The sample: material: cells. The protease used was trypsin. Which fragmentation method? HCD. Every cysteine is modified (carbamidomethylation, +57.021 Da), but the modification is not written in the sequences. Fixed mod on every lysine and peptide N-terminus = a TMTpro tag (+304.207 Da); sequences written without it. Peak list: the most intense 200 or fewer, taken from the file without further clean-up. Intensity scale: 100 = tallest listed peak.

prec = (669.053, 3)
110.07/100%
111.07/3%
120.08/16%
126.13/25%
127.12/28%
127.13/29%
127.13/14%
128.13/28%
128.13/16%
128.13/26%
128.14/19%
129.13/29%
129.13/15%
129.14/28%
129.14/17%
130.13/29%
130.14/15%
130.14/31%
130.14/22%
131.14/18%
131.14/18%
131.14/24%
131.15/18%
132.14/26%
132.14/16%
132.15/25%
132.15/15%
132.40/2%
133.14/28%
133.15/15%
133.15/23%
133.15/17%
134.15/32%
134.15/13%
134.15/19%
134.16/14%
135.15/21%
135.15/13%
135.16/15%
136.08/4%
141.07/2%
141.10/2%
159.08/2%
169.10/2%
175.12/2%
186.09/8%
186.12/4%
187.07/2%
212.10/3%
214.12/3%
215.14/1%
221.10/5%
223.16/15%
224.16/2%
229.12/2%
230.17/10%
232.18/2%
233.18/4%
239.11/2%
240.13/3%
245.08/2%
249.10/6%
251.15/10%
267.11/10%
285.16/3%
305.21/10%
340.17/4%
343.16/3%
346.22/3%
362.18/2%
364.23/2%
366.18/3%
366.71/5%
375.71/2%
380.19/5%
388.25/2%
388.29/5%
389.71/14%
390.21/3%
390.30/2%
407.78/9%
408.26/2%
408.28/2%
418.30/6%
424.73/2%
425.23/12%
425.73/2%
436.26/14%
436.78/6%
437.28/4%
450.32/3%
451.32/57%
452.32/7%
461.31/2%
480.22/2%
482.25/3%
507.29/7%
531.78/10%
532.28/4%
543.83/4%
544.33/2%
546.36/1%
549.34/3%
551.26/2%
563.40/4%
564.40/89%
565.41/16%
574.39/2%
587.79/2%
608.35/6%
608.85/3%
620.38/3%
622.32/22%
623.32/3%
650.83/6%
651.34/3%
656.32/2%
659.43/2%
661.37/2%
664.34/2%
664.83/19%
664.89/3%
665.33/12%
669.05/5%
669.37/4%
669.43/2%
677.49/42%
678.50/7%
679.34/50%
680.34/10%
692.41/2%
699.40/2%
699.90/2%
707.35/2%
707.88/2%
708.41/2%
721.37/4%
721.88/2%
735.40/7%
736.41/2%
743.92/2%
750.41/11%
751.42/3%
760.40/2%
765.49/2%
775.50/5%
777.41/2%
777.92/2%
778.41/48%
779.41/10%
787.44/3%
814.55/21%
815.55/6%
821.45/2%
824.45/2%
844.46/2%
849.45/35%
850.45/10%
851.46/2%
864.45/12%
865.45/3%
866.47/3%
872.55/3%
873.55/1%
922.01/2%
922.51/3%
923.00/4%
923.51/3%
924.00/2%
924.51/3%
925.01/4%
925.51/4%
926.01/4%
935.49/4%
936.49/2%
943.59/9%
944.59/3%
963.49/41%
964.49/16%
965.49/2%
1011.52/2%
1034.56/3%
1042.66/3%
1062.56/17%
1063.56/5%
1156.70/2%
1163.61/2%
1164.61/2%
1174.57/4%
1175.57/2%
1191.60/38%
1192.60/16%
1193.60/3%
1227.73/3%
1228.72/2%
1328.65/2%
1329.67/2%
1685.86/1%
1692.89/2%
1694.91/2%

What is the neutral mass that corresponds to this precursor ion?
The expression (m/z − 1.00728) × 3 evaluates to 2004.137 Da.

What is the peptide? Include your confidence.
#1 MADGVANVEHILK (prob. 99%)

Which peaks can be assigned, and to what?
451.32 y1
564.40 y2
677.49 y3
814.55 y4
407.78 y4^2+
943.59 y5
1042.66 y6
1156.70 y7
1227.73 y8
692.41 y10^2+
436.26 b1
507.29 b2
622.32 b3
679.34 b4
778.41 b5
849.45 b6
963.49 b7
1062.56 b8
1191.60 b9
1328.65 b10
664.83 b10^2+
721.37 b11^2+
760.40 b5-18
1174.57 b9-17
656.32 b10-17^2+
408.26 a1
750.41 a5
821.45 a6
935.49 a7
1034.56 a8
1163.61 a9
669.05 prec^3+
159.08 int AD-28
186.09 int AN
186.12 int NV-28
187.07 int AD
214.12 int NV
223.16 int HI-28
229.12 int VE
239.11 int EH-28
249.10 int EH-18
251.15 int HI
267.11 int EH
285.16 int VAN
343.16 int NVE
362.18 int EHI-18
364.23 int HIL
366.18 int VEH
380.19 int EHI
480.22 int NVEH
110.07 imm(H)
305.21 tag ion
126.13 reporter ion
127.12 reporter ion
127.13 reporter ion
127.13 reporter ion
128.13 reporter ion
128.13 reporter ion
128.13 reporter ion
128.14 reporter ion
129.13 reporter ion
129.13 reporter ion
129.14 reporter ion
129.14 reporter ion
130.13 reporter ion
130.14 reporter ion
130.14 reporter ion
130.14 reporter ion
131.14 reporter ion
131.14 reporter ion
131.14 reporter ion
131.15 reporter ion
132.14 reporter ion
132.14 reporter ion
132.15 reporter ion
132.15 reporter ion
133.14 reporter ion
133.15 reporter ion
133.15 reporter ion
133.15 reporter ion
134.15 reporter ion
134.15 reporter ion
134.15 reporter ion
134.16 reporter ion
135.15 reporter ion
135.15 reporter ion
135.16 reporter ion
111.07 imm(H) isotope
224.16 int HI-28 isotope
408.28 y4^2+ isotope
452.32 y1 isotope
565.41 y2 isotope
623.32 b3 isotope
665.33 b10^2+ isotope
680.34 b4 isotope
721.88 b11^2+ isotope
751.42 a5 isotope
779.41 b5 isotope
815.55 y4 isotope
850.45 b6 isotope
851.46 b6 2nd isotope
936.49 a7 isotope
944.59 y5 isotope
964.49 b7 isotope
965.49 b7 2nd isotope
1063.56 b8 isotope
1164.61 a9 isotope
1175.57 b9-17 isotope
1192.60 b9 isotope
1193.60 b9 2nd isotope
1329.67 b10 isotope

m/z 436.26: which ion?
That's b1 at m/z 436.26, in other words the first residue (M), charge 1+.

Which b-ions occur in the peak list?
b1, b2, b3, b4, b5, b6, b7, b8, b9, b10 and b11.

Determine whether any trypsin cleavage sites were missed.
The peptide contains none.

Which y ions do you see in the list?
y1, y2, y3, y4, y5, y6, y7, y8 and y10.